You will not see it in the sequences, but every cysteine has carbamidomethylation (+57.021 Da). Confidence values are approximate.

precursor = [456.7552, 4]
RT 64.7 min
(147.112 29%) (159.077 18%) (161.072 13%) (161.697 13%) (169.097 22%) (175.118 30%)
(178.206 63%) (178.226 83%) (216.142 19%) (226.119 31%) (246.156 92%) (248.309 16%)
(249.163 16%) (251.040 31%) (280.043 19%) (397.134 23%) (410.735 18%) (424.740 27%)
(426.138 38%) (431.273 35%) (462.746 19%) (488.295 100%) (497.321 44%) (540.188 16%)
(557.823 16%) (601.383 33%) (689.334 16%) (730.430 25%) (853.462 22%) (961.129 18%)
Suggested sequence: APQVDVDKAVAELK[GG]AR
Confidence in the match: 90%
Also possible: -
Theoretical neutral mass: 1822.9901 Da
Mass error: +0.9 ppm
Intensity explained: 34%
Cleavages seen: 7 of 15
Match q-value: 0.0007
Source protein: Glycine--tRNA ligase (GARS1, P41250)
Location: 86-101
Residues the ladder does not order: A1-P2, Q3-A9, V10-A11
Matched peaks: 488.295 is y3; 246.156 is y2; 601.383 is y4; 175.118 is y1; 730.430 is y5; 169.097 is b2; 462.746 is b9^2+

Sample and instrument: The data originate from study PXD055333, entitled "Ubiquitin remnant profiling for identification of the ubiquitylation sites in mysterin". The sample derives from Homo sapiens. Experimental condition: strain: HEK293T; material: cells; genotype: mysterin wild type overexpression; extract: K-ε-GG ubiquitin remnant peptide enrichment. Proteins were digested with trypsin. Instrument used: Orbitrap Fusion Lumos. Fragmentation used: HCD.